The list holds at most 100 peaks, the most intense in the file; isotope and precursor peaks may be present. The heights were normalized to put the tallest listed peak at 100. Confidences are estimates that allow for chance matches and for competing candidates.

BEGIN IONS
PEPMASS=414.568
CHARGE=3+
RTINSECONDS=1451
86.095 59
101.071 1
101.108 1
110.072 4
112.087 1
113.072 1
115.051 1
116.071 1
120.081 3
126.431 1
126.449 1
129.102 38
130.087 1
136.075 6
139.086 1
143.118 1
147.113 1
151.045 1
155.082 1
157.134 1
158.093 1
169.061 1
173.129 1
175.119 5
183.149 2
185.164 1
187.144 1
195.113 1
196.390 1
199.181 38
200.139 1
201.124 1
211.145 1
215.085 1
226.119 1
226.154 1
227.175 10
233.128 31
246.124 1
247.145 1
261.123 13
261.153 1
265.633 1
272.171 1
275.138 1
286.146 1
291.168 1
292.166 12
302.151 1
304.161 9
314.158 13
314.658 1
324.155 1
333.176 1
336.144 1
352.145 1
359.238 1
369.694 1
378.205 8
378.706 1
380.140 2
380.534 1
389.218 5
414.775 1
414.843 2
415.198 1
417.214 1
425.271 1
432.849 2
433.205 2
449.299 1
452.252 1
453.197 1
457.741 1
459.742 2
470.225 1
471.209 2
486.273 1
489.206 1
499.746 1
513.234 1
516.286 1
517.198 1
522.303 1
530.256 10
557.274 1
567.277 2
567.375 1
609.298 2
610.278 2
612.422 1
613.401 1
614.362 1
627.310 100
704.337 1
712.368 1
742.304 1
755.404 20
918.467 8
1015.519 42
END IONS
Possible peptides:
1. ILPYKPPEER: 99%
Mods: none | Formula: C58H92N14O16 | Bond coverage: 8 of 9 | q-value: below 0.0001 | From protein: Ribosome biogenesis protein ERB1 (ERB1, A0A8S9A279) | Taxon: Sordaria macrospora
Assignments: 86.095 (immonium L/I), 101.108 (immonium K), 112.087 (immonium R-NH3), 136.075 (immonium Y), 158.093 (y1-NH3), 175.119 (y1), 183.149 (LP-CO internal), 195.113 (PP internal), 199.181 (a2), 211.145 (LP internal), 226.154 (KP internal), 227.175 (b2), 233.128 (PY-CO internal), 261.123 (PY internal), 265.633 (y4++), 292.166 (YK internal), 304.161 (y2), 314.158 (y5++), 314.658 (y5++ isotope), 324.155 (PPE internal), 369.694 (y6-NH3++), 378.205 (y6++), 378.706 (y6++ isotope), 389.218 (PYK internal), 433.205 (y3), 452.252 (KPPE internal), 453.197 (PPEE internal), 459.742 (y7++), 486.273 (PYKP internal), 499.746 (y8-NH3++), 513.234 (y4-NH3), 530.256 (y4), 609.298 (y5-H2O), 610.278 (y5-NH3), 627.310 (y5), 712.368 (PYKPPE internal), 755.404 (y6), 918.467 (y7), 1015.519 (y8)

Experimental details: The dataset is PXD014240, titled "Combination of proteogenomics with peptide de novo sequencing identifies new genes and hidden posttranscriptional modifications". The biological material was derived from Sordaria macrospora. The sample: strain: R19027 (wild type); genotype: wild type; genome: PRJNA391581; material: mycelium; time: 7 days; medium: BMM liquid medium; method: trypsin digestion, pH 8. The proteins were cleaved with trypsin.